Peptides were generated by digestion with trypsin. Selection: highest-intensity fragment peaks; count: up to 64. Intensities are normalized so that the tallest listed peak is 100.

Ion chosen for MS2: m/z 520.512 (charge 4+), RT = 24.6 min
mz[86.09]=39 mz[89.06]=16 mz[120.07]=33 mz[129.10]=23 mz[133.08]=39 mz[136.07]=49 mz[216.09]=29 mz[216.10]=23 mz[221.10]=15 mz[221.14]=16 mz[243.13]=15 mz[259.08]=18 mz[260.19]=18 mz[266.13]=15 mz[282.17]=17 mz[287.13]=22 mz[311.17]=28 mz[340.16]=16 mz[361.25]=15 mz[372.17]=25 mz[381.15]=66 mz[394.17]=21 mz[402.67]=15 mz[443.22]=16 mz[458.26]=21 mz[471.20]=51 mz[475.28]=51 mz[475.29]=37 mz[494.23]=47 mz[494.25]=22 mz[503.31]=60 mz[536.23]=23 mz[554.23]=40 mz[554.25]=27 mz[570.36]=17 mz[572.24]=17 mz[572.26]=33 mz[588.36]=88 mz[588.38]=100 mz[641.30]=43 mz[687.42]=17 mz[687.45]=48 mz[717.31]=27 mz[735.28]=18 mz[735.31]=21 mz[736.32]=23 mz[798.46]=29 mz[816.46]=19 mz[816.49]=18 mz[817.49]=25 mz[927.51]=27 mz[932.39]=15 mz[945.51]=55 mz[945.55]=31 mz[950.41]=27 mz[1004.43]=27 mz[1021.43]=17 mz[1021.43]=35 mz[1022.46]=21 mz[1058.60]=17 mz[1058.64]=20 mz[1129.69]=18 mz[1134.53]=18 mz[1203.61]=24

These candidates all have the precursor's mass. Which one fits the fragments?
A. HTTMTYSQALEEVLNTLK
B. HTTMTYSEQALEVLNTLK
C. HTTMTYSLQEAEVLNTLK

Option A: HTTMTYSQALEEVLNTLK. Per candidate, the matched b and y ions number 13 for A, 8 for B and 8 for C.

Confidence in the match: secure
Peak annotations: y2 (260.19), y3 (361.25), y4 (475.29), y5 (588.38), y7 (816.49), y8 (945.51), y9 (1058.60), b3 (340.16), b4 (471.20), b6 (735.31), b8 (950.41), b9 (1021.43), b10 (1134.53), y1-H2O (129.10), y4-NH3 (458.26), y5-H2O (570.36), y7-H2O (798.46), y8-H2O (927.51), b2-H2O (221.10), b5-H2O (554.23), b6-H2O (717.31), b7-H2O++ (402.67), b8-H2O (932.39), b9-NH3 (1004.43), imm(L/I) (86.09)